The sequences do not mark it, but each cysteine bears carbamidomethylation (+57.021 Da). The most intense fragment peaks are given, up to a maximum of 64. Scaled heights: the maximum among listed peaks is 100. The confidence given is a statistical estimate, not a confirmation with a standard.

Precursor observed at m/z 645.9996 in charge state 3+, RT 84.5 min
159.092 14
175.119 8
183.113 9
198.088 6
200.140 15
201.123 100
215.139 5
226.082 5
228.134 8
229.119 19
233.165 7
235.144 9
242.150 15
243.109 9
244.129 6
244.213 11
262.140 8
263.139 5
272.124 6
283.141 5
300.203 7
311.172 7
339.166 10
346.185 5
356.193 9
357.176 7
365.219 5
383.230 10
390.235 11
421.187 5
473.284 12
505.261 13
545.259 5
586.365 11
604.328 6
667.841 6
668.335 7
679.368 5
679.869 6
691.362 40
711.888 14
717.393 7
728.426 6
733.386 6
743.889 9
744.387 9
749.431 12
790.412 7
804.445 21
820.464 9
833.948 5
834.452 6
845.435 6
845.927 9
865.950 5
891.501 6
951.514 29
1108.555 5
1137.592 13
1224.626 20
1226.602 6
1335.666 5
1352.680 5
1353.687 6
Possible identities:
* DLQNLQSWFISVDKDK	99%
Modifications: none
Formula: C87H134N22O28
Calculated mass: 1934.9738 Da
Precursor error: +1.6 ppm
Share of listed intensity explained: 65%
Order not fixed by the main ion series: D1-L2, D15-K16
Fragment matches:
159.092	immonium W
200.140	int(NL-CO)
201.123	a2
228.134	int(NL)
229.119	b2
242.150	int(LQ)
243.109	int(QN)
244.129	y2-H2O
262.140	y2
339.166	b3-H2O
346.185	y6²⁺
356.193	int(LQN)
357.176	b3
390.235	y3
421.187	int(SWF)
505.261	y4
604.328	y5
667.841	y11-H2O²⁺
668.335	y11-NH3²⁺
691.362	y6
733.386	y12²⁺
790.412	y13²⁺
804.445	y7
845.435	y14-H2O²⁺
845.927	y14-NH3²⁺
951.514	y8
1137.592	y9
1224.626	y10
1335.666	y11-NH3
1352.680	y11
1353.687	y11 13C

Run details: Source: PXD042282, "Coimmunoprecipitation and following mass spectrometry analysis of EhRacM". Taxon: Entamoeba histolytica HM-1:IMSS. The protease here was trypsin. Data were collected on Orbitrap Fusion Lumos.